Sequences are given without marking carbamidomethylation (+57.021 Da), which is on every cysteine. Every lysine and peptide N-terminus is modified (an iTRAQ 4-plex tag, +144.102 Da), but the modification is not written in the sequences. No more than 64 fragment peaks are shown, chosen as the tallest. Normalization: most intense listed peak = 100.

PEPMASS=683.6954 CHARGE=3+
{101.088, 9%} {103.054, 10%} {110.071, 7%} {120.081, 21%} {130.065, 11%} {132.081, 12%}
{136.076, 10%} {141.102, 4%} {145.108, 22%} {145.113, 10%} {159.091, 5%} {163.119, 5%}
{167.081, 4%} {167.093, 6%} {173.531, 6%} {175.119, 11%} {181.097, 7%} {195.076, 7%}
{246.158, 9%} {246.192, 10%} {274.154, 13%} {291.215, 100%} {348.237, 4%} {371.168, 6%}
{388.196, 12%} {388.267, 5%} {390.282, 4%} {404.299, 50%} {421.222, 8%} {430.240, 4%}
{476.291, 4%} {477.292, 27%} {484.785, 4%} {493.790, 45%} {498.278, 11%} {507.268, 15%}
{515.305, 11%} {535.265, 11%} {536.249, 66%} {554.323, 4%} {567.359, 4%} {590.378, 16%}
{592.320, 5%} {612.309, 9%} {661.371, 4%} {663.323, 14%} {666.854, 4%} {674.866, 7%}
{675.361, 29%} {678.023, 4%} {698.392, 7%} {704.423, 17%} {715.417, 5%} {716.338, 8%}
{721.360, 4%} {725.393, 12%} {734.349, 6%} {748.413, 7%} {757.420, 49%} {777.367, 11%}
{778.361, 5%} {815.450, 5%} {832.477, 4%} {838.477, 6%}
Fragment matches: 175.119 = y1 | 515.305 = y4 | 715.417 = y6 | 493.790 = y9^2 | 757.420 = y14^2 | 274.154 = b1 | 421.222 = b2 | 536.249 = b3 | 734.349 = b5 | 498.278 = y4-NH3 | 698.392 = y6-NH3 | 484.785 = y9-H2O^2 | 748.413 = y14-H2O^2 | 716.338 = b5-H2O | 246.158 = a1 | 678.023 = precursor-NH3^3 | 120.081 = imm. F | 145.108 = tag ion
Peptide matches: {"EFDPTITDASLSLPSRR": 0.99}
Mods: only the fixed ones
Molecular formula: C86[13C]3H145N24[15N]O30
Theoretical neutral mass: 2048.0660 Da
Mass error: -0.8 ppm
Share of listed intensity explained: 37%
Bonds covered: 8 of 16
Measured neutral mass: 2048.064 Da
Order taken from the database: P4-T5, I6-D8, A9-L11, S12-L13, P14-R16

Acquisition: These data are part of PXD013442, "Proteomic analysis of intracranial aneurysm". Derived from Homo sapiens. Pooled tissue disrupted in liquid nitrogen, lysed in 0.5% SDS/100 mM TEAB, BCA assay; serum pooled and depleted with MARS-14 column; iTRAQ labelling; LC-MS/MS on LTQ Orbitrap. Experimental condition: material: brain vessel tissue; groups in itraq mix: control and three intracranial aneurysm subgroups (pooled). Protease used: trypsin. Instrument and fragmentation method: LTQ Orbitrap, HCD.